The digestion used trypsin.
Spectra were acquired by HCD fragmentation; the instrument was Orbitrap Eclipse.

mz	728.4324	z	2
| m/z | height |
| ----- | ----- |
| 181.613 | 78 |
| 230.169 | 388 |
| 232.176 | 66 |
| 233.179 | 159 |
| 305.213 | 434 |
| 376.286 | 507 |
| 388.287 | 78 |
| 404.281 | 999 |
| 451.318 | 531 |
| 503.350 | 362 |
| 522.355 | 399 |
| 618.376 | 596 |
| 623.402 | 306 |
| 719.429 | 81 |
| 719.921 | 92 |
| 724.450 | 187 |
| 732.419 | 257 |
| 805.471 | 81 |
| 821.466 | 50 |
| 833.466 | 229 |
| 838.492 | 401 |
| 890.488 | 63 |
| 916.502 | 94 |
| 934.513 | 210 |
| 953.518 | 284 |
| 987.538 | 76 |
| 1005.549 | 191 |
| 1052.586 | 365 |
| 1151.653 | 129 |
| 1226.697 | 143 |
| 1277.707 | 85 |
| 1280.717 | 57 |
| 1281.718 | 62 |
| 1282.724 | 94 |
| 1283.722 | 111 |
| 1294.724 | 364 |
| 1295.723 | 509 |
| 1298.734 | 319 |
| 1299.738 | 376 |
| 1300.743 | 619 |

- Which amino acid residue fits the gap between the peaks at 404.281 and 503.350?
  The gap is 99.069, which matches valine (V), residue mass 99.068.

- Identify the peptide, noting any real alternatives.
  [TMTpro]-VVDNTTAK[TMTpro] (prob. 99%)

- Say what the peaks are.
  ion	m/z
b1	404.281
b3	618.376
y1	451.318
a1	376.286
intact tag	305.213
y5	838.492
y2	522.355
y7	1052.586
b2	503.350
y3	623.402
y6	953.518
b4	732.419
b5	833.466
b6	934.513
b7	1005.549
y4	724.450
b6-H2O	916.502
p-NH3 2+	719.921
a5	805.471
p-H2O 2+	719.429
b7-H2O	987.538
y5-NH3	821.466

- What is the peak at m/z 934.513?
  The ion at m/z 934.513 is b6, corresponding to the first 6 residues (VVDNTT), charge 1+.

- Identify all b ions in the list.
  b1, b2, b3, b4, b5, b6 and b7.